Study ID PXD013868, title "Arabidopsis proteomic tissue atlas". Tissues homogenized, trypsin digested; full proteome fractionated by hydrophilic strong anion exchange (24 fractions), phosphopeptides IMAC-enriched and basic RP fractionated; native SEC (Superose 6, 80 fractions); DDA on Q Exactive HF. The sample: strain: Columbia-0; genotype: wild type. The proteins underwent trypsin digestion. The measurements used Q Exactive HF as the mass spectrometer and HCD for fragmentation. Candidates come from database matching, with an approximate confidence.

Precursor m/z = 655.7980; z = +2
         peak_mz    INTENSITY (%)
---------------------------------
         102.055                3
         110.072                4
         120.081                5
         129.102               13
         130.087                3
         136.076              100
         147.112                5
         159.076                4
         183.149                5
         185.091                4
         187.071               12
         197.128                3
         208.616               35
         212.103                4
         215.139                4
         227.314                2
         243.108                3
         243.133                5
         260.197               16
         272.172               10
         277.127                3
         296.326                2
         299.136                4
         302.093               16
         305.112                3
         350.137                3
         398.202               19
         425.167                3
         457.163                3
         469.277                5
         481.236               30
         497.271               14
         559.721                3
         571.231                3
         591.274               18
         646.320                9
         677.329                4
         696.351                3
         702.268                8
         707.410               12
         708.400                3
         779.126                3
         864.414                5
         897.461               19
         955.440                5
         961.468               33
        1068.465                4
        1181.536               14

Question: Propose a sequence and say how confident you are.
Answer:
1. DAYPNVM[Oxidation]EDLK, probability 95%

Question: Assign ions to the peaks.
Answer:
  102.06 imm E
  129.10 y1-H2O
  130.09 y1-NH3
  136.08 imm Y
  147.11 y1
  159.08 a2
  187.07 b2
  212.10 internal PN
  260.20 y2
  350.14 b3
  481.24 y8++
  864.41 y7
  897.46 y8-CH4SO
  961.47 y8

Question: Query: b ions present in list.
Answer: b2 and b3.